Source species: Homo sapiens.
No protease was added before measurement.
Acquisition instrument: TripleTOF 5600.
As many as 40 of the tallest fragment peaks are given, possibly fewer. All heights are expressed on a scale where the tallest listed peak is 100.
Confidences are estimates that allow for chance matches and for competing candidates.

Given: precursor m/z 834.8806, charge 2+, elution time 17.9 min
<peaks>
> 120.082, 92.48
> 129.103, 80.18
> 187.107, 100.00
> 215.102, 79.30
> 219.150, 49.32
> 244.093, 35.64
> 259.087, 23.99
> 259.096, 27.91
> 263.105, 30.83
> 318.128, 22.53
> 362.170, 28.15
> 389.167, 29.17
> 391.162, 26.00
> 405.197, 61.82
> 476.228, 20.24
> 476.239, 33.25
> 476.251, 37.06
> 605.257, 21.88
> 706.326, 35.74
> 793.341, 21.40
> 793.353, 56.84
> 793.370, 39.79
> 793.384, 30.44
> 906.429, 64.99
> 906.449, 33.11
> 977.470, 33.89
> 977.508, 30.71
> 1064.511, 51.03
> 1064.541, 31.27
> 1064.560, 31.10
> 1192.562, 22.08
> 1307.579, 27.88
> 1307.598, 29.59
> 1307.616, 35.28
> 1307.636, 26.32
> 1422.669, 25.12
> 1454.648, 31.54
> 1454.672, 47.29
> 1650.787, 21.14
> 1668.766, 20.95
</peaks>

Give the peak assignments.
120.082  imm. F
187.107  a2+
215.102  b2+
244.093  int. DQ
259.096  y2-H2O+
263.105  int. FD
318.128  int. STE
362.170  b3+
389.167  int. STEA
391.162  int. FDQ
405.197  y3+
476.239  y4+
605.257  b5+
706.326  y6+
793.353  y7+
906.449  y8+
977.470  y9+
1064.511  y10+
1192.562  y11+
1307.598  y12+
1454.672  y13+
1668.766  precursor+

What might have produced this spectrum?
DVFDQSALSTEAKEE 99%

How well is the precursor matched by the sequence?
The calculated value is m/z 834.8836, and the resulting error is -3.6 ppm.